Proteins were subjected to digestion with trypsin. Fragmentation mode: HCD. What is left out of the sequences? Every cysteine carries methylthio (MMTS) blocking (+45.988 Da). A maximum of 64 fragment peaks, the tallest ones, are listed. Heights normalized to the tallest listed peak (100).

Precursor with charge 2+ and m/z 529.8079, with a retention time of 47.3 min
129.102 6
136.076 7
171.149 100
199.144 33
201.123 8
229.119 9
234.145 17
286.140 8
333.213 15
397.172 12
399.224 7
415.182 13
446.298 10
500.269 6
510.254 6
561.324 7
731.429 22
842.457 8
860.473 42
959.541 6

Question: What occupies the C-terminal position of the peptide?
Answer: Residue: lysine (K).

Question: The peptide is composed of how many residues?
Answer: It contains 10 residues.

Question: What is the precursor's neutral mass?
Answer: 1057.601 Da, calculated as (m/z − 1.00728) × 2.

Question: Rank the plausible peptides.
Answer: VVEGLDIVSK, high

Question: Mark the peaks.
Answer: 171.149 a2; 860.473 y8; 199.144 b2; 731.429 y7; 234.145 y2; 333.213 y3; 415.182 internal EGLD; 446.298 y4; 229.119 internal VE; 842.457 y8-H2O; 201.123 internal VE-CO; 286.140 internal VEG; 561.324 y5; 399.224 internal VEGL; 129.102 y1-H2O; 959.541 y9

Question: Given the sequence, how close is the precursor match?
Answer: That is an error of -0.6 ppm, since the calculated m/z is 529.8082.

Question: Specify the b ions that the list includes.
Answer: b2.

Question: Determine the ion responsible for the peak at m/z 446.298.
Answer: m/z 446.298 is assigned as y4, that is, the last 4 residues (IVSK), charge 1+.